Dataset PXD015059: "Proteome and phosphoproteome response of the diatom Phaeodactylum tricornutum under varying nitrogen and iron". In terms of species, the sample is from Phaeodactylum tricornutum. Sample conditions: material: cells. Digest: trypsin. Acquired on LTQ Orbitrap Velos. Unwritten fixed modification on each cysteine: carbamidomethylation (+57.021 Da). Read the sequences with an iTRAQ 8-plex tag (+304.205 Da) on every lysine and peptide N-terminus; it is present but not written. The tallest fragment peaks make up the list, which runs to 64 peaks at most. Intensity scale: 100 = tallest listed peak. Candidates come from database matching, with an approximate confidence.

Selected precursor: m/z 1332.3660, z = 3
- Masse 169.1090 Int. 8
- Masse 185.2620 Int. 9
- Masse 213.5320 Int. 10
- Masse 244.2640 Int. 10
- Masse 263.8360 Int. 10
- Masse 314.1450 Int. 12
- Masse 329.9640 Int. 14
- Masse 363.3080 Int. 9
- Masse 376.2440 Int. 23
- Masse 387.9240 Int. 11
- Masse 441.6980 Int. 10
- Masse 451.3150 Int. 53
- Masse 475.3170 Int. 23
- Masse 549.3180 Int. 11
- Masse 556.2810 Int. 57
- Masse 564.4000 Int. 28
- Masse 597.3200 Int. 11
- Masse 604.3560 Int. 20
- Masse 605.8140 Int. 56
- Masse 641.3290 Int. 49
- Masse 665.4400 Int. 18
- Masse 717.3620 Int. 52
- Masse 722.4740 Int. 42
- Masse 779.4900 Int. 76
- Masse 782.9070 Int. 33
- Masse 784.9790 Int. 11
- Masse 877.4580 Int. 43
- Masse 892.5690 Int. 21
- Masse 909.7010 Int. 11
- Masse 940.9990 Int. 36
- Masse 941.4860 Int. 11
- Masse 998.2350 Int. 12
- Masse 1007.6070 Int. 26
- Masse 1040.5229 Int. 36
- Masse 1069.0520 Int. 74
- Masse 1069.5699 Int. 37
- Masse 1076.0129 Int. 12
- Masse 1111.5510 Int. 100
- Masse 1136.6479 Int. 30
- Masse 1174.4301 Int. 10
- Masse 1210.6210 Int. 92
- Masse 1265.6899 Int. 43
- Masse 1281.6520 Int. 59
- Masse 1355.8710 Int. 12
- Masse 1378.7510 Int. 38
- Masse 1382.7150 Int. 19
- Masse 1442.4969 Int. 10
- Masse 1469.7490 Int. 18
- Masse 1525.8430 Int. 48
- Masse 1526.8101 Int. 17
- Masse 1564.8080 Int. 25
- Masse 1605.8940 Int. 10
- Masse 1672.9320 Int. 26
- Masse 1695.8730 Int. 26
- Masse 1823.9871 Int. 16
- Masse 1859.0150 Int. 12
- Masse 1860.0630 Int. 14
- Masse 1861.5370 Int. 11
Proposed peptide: AVEGTDYAVATSLLQGANAWFFIEEDIGGTLK
Estimated probability: 99%
Could also be: -
Precursor mass error: -1.6 ppm; Explained intensity: 58%; Bond coverage: 24 of 31; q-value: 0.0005; Protein: 50S ribosomal protein L10 (PTTT1_LOCUS21733, A0A8J9X294); Location: 68-99; Species: Phaeodactylum tricornutum; Precursor neutral mass: 3994.076 Da; Order not shown by the fragments: G4-D6, L13-Q15, G16-A19
Fragment ions:
ion	m/z
y1+	451.3150
y2+	564.4000
y3+	665.4400
y4+	722.4740
y5+	779.4900
y6+	892.5690
y7+	1007.6070
y8+	1136.6479
y9+	1265.6899
y10+	1378.7510
y11+	1525.8430
y12+	1672.9320
y13+	1859.0150
b1+	376.2440
b2+	475.3170
b3+	604.3560
b6+	877.4580
b7+	1040.5229
b8+	1111.5510
b9+	1210.6210
b10+	1281.6520
b11+	1382.7150
b12+	1469.7490
b15+	1823.9871
b13-H2O+	1564.8080
int. GANA	314.1450